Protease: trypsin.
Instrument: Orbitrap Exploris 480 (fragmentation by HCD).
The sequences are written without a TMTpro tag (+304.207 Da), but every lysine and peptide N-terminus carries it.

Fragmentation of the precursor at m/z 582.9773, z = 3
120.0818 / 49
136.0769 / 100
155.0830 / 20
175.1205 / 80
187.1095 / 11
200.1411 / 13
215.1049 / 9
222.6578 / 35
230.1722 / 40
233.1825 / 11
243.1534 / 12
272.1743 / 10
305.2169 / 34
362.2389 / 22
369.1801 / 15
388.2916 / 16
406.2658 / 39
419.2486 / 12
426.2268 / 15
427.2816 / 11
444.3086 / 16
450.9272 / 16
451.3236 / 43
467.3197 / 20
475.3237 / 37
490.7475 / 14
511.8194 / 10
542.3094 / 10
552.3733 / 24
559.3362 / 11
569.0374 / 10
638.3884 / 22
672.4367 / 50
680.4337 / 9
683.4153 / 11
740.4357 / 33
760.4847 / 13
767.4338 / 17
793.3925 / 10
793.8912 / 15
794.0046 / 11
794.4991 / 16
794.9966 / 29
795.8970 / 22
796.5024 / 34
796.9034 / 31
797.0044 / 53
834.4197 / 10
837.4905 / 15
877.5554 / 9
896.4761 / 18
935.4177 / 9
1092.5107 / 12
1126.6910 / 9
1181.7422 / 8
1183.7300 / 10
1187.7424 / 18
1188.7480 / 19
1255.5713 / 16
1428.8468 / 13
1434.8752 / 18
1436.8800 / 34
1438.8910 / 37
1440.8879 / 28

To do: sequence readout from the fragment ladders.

Precursor m/z 582.9773 at 3+ works out to 1745.910 Da neutral mass.

The y-ion series, read from the C-terminus, with a start of 19.018 (water plus a proton):
y1 175.1205: +156.1027 = R
y3 444.3086: +269.1881 = a gap that could be L/I + R
y4 559.3362: +115.0276 = D
Last y ion to MH+: 1187.58 = residues not identified by this step

b ions, from the N-terminus, starting at a proton (1.007):
b1 362.2389: +361.2316 = G with the terminal +304.21
b2 475.3237: +113.0848 = L/I
b3 638.3884: +163.0647 = Y
b4 767.4338: +129.0454 = E
b5 896.4761: +129.0423 = E

Given the precursor mass, the b ion at 896.4761 and the y ion at 559.3362 break bonds that are 292.11 apart: a gap that could be E + Y

That gives GLYEE<gap 292.11>D<gap 269.1881>R; these steps do not settle the rest. L stands for leucine or isoleucine, which have the same mass.

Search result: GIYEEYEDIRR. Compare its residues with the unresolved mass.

- YE: calculated 292.106, observed 292.11
- IR: calculated 269.185, observed 269.1881
Peptide mass: 1745.891 Da (calculated).

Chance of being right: 99%
Fragment ions:
136.0769: imm Y
175.1205: y1+
222.6578: y3++
305.2169: cleaved tag
362.2389: b1+
426.2268: y6++
427.2816: y3-NH3+
444.3086: y3+
475.3237: b2+
490.7475: y7++
542.3094: y4-NH3+
559.3362: y4+
638.3884: b3+
767.4338: b4+
834.4197: y6-NH3+
896.4761: b5+
1092.5107: y8-NH3+
1255.5713: y9-NH3+